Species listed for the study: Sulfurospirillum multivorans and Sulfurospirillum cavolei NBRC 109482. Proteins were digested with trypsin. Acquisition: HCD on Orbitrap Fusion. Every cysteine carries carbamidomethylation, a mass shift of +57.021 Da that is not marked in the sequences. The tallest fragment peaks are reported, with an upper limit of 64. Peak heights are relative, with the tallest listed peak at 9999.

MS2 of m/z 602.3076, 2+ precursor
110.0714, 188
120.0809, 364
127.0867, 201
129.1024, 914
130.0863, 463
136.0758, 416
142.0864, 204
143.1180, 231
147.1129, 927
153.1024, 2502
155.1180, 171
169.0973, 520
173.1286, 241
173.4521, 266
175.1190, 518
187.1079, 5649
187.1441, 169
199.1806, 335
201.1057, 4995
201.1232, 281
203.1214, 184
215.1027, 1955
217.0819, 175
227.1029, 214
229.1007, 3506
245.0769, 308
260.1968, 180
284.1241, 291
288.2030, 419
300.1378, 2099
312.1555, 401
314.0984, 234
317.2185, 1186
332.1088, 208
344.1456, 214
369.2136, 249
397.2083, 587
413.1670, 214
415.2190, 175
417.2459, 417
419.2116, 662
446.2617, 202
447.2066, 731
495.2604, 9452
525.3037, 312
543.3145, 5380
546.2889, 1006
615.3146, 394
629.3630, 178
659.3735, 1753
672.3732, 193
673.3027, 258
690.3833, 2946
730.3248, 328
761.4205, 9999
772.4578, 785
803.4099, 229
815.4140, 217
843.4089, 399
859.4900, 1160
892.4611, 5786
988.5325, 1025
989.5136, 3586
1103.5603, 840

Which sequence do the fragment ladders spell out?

Neutral mass 1202.601 Da (precursor m/z 602.3076, 2+).

y series (read from the C-terminus; start 19.018, water plus a proton):
y1 147.1129: +128.0951 = K
y2 260.1968: +113.0839 = L/I
y3 317.2185: +57.0217 = G
y4 446.2617: +129.0432 = E
y5 543.3145: +97.0528 = P
y6 690.3833: +147.0688 = F
y7 761.4205: +71.0372 = A
y8 892.4611: +131.0406 = M
y9 989.5136: +97.0525 = P
From the final y ion to the full peptide (MH+): 214.09 = a gap, perhaps D + V

b ions in order from the N-terminus, measured from a proton (1.007):
b2 215.1027: +214.0954 = a gap, perhaps D + V
b3 312.1555: +97.0528 = P

From these steps alone: {214.0954}PMAFPEGLK. I and L are not distinguished.

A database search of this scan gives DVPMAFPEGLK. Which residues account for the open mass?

214.0954 = DV (calculated 214.095)
Peptide mass: 1202.601 Da (calculated).

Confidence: 99%
Interpreted peaks: 120.0809 [imm(F)] | 129.1024 [y1-H2O] | 130.0863 [y1-NH3] | 147.1129 [y1] | 187.1079 [a2] | 201.1057 [internal PM-CO] | 215.1027 [b2] | 227.1029 [internal PE] | 229.1007 [internal PM] | 260.1968 [y2] | 284.1241 [internal PEG] | 300.1378 [internal PMA] | 312.1555 [b3] | 317.2185 [y3] | 397.2083 [internal PEGL] | 446.2617 [y4] | 447.2066 [internal PMAF] | 495.2604 [y9^2] | 525.3037 [y5-H2O] | 543.3145 [y5] | 672.3732 [y6-H2O] | 673.3027 [internal PMAFPE] | 690.3833 [y6] | 761.4205 [y7] | 892.4611 [y8] | 989.5136 [y9]
Likely also present: VDESLLEELR, 2+, precursor 601.82. Ions: 175.1190 [y1] | 288.2030 [y2] | 344.1456 [b3] | 417.2459 [y3] | 546.2889 [y4] | 659.3735 [y5] | 772.4578 [y6] | 859.4900 [y7] | 988.5325 [y8] | 1103.5603 [y9]